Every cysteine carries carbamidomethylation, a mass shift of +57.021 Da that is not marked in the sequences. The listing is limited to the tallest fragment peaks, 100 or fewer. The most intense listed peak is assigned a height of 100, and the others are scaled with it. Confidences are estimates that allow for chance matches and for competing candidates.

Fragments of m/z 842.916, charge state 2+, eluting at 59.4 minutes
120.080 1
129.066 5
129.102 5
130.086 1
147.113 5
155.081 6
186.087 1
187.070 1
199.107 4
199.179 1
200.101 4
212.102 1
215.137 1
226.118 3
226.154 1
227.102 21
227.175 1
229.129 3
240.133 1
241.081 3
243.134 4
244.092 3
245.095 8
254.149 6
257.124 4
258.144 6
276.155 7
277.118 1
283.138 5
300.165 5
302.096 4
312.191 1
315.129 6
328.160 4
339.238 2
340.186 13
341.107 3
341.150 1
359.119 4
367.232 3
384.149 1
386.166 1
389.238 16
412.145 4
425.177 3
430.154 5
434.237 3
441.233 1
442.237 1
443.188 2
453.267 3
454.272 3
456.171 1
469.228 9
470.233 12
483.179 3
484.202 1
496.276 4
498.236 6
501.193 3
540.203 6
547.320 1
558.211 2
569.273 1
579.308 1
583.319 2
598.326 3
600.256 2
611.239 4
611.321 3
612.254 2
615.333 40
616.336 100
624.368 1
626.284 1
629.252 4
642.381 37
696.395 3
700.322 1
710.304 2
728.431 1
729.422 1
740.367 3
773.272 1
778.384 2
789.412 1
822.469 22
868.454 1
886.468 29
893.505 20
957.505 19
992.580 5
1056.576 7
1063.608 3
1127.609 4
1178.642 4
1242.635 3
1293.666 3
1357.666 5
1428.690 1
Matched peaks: 129.066: b2 | 129.102: y1-H2O | 130.086: y1-NH3 | 147.113: y1 | 200.101: b3 | 229.129: a4 | 244.092: internal-GAD | 254.149: internal-PGV | 257.124: b4 | 258.144: y2-H2O | 276.155: y2 | 300.165: a5 | 302.096: internal-ADD | 315.129: internal-AGAD | 328.160: b5 | 359.119: internal-GADD | 367.232: internal-PGVI | 389.238: y3 | 425.177: b6-H2O | 443.188: b6 | 496.276: internal-PGVIE | 498.236: internal-PM[+15.9949]PGV | 540.203: b7-H2O | 558.211: b7 | 611.239: b8-H2O | 611.321: internal-PM[+15.9949]PGVI | 624.368: y6-H2O | 629.252: b8 | 642.381: y6 | 710.304: b9-H2O | 789.412: y7 | 822.469: y8-CH4SO | 868.454: y8-H2O | 886.468: y8 | 893.505: y9-CH4SO | 957.505: y9 | 992.580: y10-CH4SO | 1056.576: y10 | 1063.608: y11-CH4SO | 1127.609: y11 | 1178.642: y12-CH4SO | 1242.635: y12 | 1293.666: y13-CH4SO | 1357.666: y13 | 1428.690: y14
Top hit: GAAGADDAVAPM[+15.9949]PGVIEK, almost certain, 99%
Modifications: oxidation on M12 | Explained intensity: 49% | Measured neutral mass: 1683.817 Da

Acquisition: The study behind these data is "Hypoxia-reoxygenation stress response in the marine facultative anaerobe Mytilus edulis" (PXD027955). Species sampled: Mytilus edulis. Sample conditions: material: digestive gland mitochondria; extract: phosphoprotein enrichment; treatment: normoxic control. Protease: trypsin. Source instrument: Q Exactive.